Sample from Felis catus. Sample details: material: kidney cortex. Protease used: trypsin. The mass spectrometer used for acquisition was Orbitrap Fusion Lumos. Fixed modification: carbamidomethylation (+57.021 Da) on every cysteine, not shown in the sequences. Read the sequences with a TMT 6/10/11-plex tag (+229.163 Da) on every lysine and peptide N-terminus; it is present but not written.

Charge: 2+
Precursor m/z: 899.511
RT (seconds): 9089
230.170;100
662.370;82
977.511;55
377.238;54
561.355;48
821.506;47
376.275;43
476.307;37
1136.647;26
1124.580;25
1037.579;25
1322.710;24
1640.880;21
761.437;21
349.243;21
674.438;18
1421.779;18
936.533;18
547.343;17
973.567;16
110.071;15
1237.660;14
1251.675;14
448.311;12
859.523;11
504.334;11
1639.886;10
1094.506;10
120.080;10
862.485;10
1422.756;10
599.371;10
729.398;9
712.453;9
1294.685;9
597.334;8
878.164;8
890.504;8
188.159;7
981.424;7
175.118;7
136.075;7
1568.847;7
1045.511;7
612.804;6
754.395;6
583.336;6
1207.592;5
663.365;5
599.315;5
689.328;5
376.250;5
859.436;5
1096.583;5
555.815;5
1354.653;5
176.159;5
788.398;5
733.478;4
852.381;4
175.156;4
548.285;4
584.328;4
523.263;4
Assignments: [(120.080, "Imm-F"), (230.170, "tag ion"), (349.243, "a1"), (376.275, "y1"), (377.238, "b1"), (448.311, "a2"), (476.307, "b2"), (504.334, "y2"), (547.343, "b3"), (561.355, "y3"), (662.370, "b4"), (674.438, "y4"), (761.437, "b5"), (821.506, "y5"), (862.485, "b6"), (890.504, "p-H2O^2+"), (936.533, "y6"), (977.511, "b7"), (1037.579, "y7"), (1096.583, "a8"), (1124.580, "b8"), (1136.647, "y8"), (1237.660, "b9"), (1251.675, "y9"), (1294.685, "b10"), (1322.710, "y10"), (1421.779, "y11")]
Proposed sequence: FVADVTDFLGQK [0.99]
Mods: only the fixed ones
Chemical formula: C78[13C]8H134N16[15N]2O23
Calculated monoisotopic mass: 1797.0078 Da
Matched intensity: 74%
Bonds covered: 11 of 11
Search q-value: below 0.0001
Protein match: Galectin-3-binding protein (LGALS3BP, A0ABI7Y9R3)
Organism: Felis catus
Precursor neutral mass: 1797.007 Da